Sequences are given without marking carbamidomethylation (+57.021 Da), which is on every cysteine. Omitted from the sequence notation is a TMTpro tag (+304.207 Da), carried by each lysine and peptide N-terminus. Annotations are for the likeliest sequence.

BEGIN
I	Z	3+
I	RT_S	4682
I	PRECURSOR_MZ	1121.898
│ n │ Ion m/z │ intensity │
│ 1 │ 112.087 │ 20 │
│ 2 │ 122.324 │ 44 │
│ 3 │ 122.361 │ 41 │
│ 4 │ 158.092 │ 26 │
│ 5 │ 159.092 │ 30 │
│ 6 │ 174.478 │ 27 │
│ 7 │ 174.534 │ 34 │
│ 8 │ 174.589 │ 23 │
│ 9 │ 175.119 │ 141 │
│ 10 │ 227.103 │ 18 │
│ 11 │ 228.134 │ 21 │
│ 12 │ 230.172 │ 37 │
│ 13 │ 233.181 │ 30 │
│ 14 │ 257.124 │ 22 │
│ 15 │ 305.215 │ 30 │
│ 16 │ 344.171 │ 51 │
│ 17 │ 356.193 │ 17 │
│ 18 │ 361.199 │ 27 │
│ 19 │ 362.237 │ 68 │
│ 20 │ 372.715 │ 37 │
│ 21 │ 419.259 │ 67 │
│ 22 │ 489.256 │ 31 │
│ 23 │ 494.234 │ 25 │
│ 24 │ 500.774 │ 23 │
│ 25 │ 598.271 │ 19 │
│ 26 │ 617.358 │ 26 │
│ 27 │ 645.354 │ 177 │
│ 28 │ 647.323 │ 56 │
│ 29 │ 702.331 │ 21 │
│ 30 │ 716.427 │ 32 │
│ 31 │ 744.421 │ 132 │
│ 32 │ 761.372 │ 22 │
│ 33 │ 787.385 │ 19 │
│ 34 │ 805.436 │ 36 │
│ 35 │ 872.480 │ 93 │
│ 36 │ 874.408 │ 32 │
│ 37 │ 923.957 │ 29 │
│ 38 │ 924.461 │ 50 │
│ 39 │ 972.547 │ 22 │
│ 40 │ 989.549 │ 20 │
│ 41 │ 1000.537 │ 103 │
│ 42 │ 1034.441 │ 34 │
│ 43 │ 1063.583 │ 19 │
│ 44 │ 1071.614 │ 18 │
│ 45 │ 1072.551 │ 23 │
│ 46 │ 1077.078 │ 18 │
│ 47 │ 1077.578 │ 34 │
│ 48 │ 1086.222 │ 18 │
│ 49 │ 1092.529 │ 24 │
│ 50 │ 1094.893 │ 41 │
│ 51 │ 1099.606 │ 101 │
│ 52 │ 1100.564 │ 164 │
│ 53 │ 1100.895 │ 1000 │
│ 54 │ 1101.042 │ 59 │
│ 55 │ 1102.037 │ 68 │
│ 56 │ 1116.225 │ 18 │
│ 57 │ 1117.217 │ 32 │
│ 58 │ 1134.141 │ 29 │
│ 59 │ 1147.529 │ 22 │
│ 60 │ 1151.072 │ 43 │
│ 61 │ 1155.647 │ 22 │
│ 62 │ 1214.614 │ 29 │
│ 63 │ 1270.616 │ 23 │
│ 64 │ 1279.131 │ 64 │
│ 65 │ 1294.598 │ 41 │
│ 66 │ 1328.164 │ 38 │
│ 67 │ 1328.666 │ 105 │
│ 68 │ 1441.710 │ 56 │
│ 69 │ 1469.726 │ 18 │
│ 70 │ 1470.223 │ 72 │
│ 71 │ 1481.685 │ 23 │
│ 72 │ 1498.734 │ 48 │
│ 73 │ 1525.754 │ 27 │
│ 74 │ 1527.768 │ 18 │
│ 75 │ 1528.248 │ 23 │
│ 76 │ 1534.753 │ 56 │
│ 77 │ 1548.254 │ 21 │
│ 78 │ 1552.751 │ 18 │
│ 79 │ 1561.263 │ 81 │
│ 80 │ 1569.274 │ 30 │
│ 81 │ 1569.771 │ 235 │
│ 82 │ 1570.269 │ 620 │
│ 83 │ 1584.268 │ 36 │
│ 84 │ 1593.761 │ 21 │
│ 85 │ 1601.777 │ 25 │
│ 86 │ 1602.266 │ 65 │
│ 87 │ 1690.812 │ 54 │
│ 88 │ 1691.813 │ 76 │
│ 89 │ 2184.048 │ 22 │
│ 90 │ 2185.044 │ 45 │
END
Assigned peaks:
  175.119 y1 +R
  361.199 y2 +W
  489.256 y3 +Q
  647.323 y5 +GT
  362.237 b1 +G
  419.259 b2 +G
  645.354 b4 +PE
  744.421 b5 +V
  872.480 b6 +Q
  1000.537 b7 +Q
  1099.606 b8 +V
  805.436 b13²⁺
  1077.078 b17²⁺
  158.092 y1-NH3
  344.171 y2-NH3
  787.385 y7-CH4SO
  1034.441 y9-CH4SO
  1147.529 y10-CH4SO
  1294.598 y11-CH4SO
  1593.761 y13-CH4SO
  1690.812 y14-CH4SO
  617.358 a4
  716.427 a5
  972.547 a7
  1071.614 a8
  1100.564 precursor-CH4SO³⁺
  1116.225 precursor-NH3³⁺
  356.193 internal-VQQ
  112.087 imm. R-NH3
  159.092 imm. W
  305.215 whole tag
  1077.578 b17²⁺ iso1
  1691.813 y14-CH4SO iso1
Peptide call: GGPEVQQVPAGERPLWFICSGM(+15.99)GTQWR, probability 99%
Elemental formula: C143[13C]7H228N40[15N]2O42S2; Calculated mass: 3362.6613 Da; Backbone bonds with an ion: 13 of 26; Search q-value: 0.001; Protein: Fatty acid synthase (FASN, P49327); Taxon: Homo sapiens; Measured neutral mass: 3362.672 Da; Order taken from the database: P3-E4, P9-R13, P14-F17, I18-M22, G23-T24

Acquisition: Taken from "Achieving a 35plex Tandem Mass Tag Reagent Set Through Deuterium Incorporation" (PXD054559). The analysed material came from Homo sapiens. Sample details: material: cells. The protease used was trypsin. Fragmentation | HCD.